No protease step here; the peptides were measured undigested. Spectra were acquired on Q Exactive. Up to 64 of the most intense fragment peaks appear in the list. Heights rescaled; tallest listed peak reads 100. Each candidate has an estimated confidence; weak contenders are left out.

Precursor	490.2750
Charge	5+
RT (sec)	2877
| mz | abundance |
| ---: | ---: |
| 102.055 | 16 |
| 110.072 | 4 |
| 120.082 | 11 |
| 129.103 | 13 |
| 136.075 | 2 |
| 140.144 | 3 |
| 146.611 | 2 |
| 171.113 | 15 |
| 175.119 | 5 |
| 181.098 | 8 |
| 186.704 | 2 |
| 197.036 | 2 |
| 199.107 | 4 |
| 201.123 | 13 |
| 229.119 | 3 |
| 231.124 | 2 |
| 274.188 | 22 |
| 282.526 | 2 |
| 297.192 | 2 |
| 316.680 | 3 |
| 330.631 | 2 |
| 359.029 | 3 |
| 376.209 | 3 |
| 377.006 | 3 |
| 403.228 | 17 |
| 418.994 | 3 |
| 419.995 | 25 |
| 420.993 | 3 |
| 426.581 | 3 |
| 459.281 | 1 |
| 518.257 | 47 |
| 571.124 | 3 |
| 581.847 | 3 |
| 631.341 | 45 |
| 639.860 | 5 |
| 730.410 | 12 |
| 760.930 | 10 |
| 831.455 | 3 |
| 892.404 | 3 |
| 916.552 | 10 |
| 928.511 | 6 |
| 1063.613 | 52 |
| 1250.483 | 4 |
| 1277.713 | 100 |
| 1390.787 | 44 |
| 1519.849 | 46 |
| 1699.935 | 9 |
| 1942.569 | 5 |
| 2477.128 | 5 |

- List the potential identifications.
    AGKHVPRAVFVDLEPTVIDEVR 99%

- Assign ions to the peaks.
  imm E 102.055, imm H 110.072, imm F 120.082, internal AV 171.113, y1 175.119, internal PT-H2O 181.098, internal PT 199.107, internal TV 201.123, internal DL 229.119, y2 274.188, b4-H2O 376.209, y3 403.228, b12+++ 426.581, y4 518.257, b11++ 581.847, y5 631.341, y6 730.410, y7 831.455, b9 916.552, y8 928.511, b10 1063.613, b12 1277.713, b13 1390.787, b14 1519.849, b16-H2O 1699.935

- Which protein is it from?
  Tubulin alpha-1A chain (TUBA1A, Q71U36), residues 58 to 79; it is shared, with other genes numbering 2.